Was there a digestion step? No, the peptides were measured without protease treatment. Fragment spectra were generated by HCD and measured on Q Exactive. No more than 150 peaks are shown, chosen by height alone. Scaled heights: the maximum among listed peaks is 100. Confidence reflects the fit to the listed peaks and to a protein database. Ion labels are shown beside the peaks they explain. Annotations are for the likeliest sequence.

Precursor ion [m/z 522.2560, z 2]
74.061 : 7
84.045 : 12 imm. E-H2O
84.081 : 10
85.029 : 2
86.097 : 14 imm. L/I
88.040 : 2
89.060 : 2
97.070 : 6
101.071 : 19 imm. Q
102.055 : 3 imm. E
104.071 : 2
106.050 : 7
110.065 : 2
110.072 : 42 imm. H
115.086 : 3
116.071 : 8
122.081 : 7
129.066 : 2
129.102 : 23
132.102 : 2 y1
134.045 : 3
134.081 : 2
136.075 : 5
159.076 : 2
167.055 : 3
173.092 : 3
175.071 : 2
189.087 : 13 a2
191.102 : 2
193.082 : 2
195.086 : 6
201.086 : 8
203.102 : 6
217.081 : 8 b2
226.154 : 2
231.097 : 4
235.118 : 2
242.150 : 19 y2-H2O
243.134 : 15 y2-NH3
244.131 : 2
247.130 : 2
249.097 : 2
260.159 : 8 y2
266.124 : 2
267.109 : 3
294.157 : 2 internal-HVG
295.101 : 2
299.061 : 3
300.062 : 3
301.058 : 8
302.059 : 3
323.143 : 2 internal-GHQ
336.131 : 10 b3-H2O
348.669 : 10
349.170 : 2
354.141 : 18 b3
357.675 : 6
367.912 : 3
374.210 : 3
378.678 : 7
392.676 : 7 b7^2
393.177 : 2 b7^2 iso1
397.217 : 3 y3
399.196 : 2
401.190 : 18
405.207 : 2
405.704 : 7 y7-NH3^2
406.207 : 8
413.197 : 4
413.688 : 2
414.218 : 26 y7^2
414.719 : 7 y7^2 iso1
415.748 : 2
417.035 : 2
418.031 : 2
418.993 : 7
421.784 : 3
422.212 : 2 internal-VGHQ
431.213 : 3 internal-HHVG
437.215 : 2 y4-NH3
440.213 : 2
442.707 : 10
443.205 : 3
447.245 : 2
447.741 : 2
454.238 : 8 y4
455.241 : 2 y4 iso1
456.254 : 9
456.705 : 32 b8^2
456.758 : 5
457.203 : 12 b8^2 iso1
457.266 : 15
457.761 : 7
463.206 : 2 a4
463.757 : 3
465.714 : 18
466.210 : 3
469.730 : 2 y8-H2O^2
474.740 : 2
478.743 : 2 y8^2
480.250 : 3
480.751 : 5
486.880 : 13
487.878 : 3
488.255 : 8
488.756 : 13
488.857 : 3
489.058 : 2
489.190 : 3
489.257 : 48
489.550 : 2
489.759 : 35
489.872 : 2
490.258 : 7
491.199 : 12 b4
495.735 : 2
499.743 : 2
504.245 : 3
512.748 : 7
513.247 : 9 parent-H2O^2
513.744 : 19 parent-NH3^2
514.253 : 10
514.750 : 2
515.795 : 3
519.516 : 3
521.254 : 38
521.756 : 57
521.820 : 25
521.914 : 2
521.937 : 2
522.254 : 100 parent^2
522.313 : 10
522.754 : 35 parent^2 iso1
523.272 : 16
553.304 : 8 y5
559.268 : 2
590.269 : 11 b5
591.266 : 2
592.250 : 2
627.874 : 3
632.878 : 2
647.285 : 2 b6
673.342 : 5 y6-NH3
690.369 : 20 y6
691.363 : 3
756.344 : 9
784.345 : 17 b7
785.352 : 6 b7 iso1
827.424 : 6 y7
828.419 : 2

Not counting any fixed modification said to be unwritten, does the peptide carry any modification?
Nope.

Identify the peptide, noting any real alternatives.
SEHHVGHQL
Confidence: confident

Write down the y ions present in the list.
y1, y2, y3, y4, y5, y6, y7 and y8.

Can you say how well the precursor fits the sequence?
+2.9 ppm, based on a calculated m/z of 522.2545.

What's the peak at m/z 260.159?
m/z 260.159 is assigned as y2, that is, the last 2 residues (QL), charge 1+.

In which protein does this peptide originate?
Putative protein ARB2BP (ARB2BP, A6NC97), residues 264 to 272.